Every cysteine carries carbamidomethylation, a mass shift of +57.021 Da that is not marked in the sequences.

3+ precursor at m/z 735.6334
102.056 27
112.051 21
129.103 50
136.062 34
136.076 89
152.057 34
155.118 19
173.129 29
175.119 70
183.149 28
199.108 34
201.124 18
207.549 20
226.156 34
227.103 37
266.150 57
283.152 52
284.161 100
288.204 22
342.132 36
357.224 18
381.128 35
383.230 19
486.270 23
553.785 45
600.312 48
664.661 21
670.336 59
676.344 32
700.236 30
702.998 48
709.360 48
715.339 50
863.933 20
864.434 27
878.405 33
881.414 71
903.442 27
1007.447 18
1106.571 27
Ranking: {"ISTVPEDNEDEYDNES[Phospho]IR": "99%"}
Molecular formula: C87H134N23O42P | Theoretical neutral mass: 2203.8794 Da | Precursor error: -0.5 ppm | Bonds covered: 3 of 17
Peak assignments: 284.161 b3-H2O+, 136.076 imm. Y, 175.119 y1+, 715.339 y6-H3PO4+, 600.312 y5-H3PO4+, 702.998 prec-H3PO4+++, 342.132 internal PED, 878.405 y7-H3PO4+, 700.236 internal PEDNED, 173.129 a2+, 102.056 imm. E, 486.270 y4-H3PO4+, 288.204 y2+, 383.230 b4-H2O+, 201.124 b2+, 357.224 y3-H3PO4+, 1007.447 y8-H3PO4+

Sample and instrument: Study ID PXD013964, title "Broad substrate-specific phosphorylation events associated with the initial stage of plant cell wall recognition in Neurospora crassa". The sample material stems from Neurospora crassa. Sample conditions: strain: FGSC 2489; genotype: wild type; medium: Vogel's salts, pre-grown on 2% sucrose; treatment: cellobiose; dose: 0.5%; time: 2 minute; extract: IMAC phosphopeptide enrichment. The instrument in this experiment was Q Exactive.